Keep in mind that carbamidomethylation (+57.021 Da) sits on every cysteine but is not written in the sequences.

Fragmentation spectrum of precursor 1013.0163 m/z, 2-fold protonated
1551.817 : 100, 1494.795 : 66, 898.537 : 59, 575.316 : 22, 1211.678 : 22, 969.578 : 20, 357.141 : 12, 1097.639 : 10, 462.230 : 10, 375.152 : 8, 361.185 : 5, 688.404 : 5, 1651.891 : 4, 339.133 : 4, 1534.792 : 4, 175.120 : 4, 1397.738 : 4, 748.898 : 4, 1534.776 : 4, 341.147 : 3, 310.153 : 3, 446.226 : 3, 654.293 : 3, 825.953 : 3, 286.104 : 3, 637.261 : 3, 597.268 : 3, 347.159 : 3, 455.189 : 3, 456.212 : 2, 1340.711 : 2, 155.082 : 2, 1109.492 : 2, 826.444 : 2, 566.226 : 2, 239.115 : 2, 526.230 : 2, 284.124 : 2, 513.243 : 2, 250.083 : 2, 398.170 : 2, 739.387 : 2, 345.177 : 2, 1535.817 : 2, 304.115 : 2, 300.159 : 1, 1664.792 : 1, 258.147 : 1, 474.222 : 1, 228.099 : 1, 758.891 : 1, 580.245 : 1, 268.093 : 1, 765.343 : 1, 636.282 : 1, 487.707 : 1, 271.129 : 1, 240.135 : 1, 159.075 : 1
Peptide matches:
* ESSAVGPGENQAPLILTGER 99%
Modified residues: none
Error: +0.3 ppm
Bond coverage: 15 of 19
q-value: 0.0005
Precursor neutral mass: 2024.018 Da
Residues whose order the peaks leave open: E1-S3, P13-L14, G18-E19
What each peak is: 1551.817: y15+, 1494.795: y14+, 898.537: y8+, 575.316: y5+, 1211.678: y11+, 969.578: y9+, 357.141: b4-H2O+, 1097.639: y10+, 462.230: y4+, 375.152: b4+, 361.185: y3+, 688.404: y6+, 1534.792: y15-NH3+, 175.120: y1+, 1397.738: y13+, 341.147: GPGE internal, 446.226: a5+, 825.953: y16++, 286.104: b3-H2O+, 597.268: PGENQA internal, 347.159: a4+, 456.212: b5-H2O+, 1340.711: y12+, 155.082: GP internal, 1109.492: b12-H2O+, 526.230: PGENQ internal, 284.124: PGE internal, 398.170: PGEN internal, 739.387: y14-NH3++, 345.177: SSAV internal, 304.115: b3+, 258.147: SAV internal, 474.222: b5+, 240.135: SAV-H2O internal, 159.075: SA internal

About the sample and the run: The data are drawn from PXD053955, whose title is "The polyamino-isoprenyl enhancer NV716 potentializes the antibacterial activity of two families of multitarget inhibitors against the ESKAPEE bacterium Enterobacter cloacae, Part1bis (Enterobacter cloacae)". The specimen is from Enterobacter cloacae. The sample: strain: ATCC 23355; material: cell lysate; extract: streptavidin enrichment of click-labelled proteins. Peptides were produced with trypsin as the protease. The peptides were measured on Q Exactive Plus. Charge deconvolution was applied to those fragments whose charge was readable.